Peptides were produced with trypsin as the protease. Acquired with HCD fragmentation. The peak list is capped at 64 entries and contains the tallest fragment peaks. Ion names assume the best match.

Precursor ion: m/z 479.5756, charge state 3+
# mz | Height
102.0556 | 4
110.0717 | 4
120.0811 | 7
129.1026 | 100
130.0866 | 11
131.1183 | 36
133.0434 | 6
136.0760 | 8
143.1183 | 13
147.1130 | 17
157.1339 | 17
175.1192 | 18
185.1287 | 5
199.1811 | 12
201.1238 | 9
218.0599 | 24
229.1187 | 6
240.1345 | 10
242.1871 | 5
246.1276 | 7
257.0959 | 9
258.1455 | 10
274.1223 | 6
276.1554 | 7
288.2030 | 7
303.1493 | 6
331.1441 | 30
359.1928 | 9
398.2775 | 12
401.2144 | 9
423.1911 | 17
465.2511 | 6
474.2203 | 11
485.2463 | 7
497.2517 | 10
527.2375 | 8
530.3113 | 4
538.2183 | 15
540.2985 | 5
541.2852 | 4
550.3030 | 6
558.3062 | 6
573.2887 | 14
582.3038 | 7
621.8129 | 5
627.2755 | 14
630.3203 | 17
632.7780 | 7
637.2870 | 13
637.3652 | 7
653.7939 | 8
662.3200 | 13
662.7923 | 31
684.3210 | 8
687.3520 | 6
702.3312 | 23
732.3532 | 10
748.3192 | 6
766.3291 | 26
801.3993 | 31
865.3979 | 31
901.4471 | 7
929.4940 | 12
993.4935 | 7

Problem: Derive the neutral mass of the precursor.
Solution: First m/z − 1.00728, then × 3: 1435.705 Da.

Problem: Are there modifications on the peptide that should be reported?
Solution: Reportable modification: yes; carbamidomethylation on C2 and oxidation on M10.

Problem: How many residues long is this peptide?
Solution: It contains 12 residues.

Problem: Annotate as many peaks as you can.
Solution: 102.0556 [imm E]; 129.1026 [y1-H2O]; 130.0866 [y1-NH3]; 133.0434 [imm C(cam)]; 147.1130 [y1]; 246.1276 [a2]; 258.1455 [y2-H2O]; 274.1223 [b2]; 276.1554 [y2]; 303.1493 [a3]; 331.1441 [b3]; 359.1928 [y3-CH4SO]; 398.2775 [int(GLKV)]; 423.1911 [y3]; 465.2511 [y8-CH4SO^2]; 474.2203 [y4-CH4SO]; 497.2517 [y8^2]; 538.2183 [y4]; 550.3030 [y10-CH4SO^2]; 573.2887 [y5-CH4SO]; 582.3038 [y10^2]; 630.3203 [y11-CH4SO^2]; 637.2870 [y5]; 662.3200 [y11^2]; 702.3312 [y6-CH4SO]; 748.3192 [y6-H2O]; 766.3291 [y6]; 801.3993 [y7-CH4SO]; 865.3979 [y7]; 929.4940 [y8-CH4SO]; 993.4935 [y8]

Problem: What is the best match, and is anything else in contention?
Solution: LC[+57.0215]GLKVEVDM[+15.9949]EK
Assignment confidence: almost certain